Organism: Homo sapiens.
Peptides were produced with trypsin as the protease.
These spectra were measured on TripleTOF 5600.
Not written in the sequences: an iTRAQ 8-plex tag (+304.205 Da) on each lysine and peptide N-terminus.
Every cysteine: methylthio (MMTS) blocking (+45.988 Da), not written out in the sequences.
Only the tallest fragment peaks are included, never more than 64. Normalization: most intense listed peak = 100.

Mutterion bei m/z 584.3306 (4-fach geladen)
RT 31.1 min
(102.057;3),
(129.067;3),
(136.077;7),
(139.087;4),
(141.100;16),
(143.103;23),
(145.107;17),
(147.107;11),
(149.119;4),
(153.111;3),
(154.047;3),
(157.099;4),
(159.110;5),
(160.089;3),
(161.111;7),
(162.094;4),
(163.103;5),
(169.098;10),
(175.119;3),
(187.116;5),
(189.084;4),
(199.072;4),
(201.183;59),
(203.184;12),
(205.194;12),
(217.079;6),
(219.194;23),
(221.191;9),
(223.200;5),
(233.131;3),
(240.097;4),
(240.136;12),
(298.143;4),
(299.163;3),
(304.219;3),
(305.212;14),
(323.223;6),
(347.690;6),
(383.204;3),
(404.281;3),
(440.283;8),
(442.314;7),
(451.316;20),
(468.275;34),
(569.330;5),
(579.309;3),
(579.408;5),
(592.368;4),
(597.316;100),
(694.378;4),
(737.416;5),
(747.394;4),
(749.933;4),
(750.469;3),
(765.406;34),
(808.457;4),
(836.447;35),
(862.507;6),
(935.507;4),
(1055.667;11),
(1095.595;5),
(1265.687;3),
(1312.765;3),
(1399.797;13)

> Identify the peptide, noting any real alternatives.
- YEPAAVSEQGDKK (99%)

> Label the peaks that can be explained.
- imm. Y, 136.077
- internal-PA-CO, 141.100
- internal-PA, 169.098
- internal-PAA, 240.136
- cleaved tag, 305.212
- a1, 440.283
- y2(2+), 442.314
- y1, 451.316
- b1, 468.275
- a2, 569.330
- b2-H2O, 579.309
- y5(2+), 592.368
- b2, 597.316
- b3, 694.378
- a4, 737.416
- b4-H2O, 747.394
- y8(2+), 749.933
- b4, 765.406
- b5, 836.447
- b6, 935.507
- y4, 1055.667
- y6, 1312.765
- y7, 1399.797

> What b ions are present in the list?
b1, b2, b3, b4, b5 and b6.

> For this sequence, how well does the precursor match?
The theoretical value, m/z 584.3322, yields a relative error of -2.7 ppm.

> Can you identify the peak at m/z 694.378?
What appears at m/z 694.378 is b3, namely the first 3 residues (YEP), charge 1+.

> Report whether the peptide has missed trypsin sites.
The chain stayed uncut after K12, which makes 1.